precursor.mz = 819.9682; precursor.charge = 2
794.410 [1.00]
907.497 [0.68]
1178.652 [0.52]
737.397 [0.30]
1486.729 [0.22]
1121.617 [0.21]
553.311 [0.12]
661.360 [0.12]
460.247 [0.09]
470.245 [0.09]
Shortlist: {"ISFLGTLIGPSPPSPR": "90%"}
Calculated mass: 1637.9141 Da
Intensity explained: 85%
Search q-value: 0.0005
Neutral mass: 1637.922 Da
What each peak is: 553.31: y5, 737.40: y7, 794.41: y8, 907.50: y9, 1121.62: y11, 1178.65: y12

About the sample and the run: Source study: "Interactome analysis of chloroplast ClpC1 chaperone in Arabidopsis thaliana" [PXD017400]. The sample is from Arabidopsis thaliana. In vivo substrate trapping of the chloroplast chaperone CLPC1 in Arabidopsis thaliana. Rosette leaf extracts from plants expressing STREPII-tagged CLPC1 wild type or a Walker B trap mutant were affinity purified and analysed by gel-slice LC-MS/MS to find enriched interactors. The sample: material: rosette leaf, StrepTactin affinity eluate. Proteins were digested with trypsin. Instrument used: Q Exactive.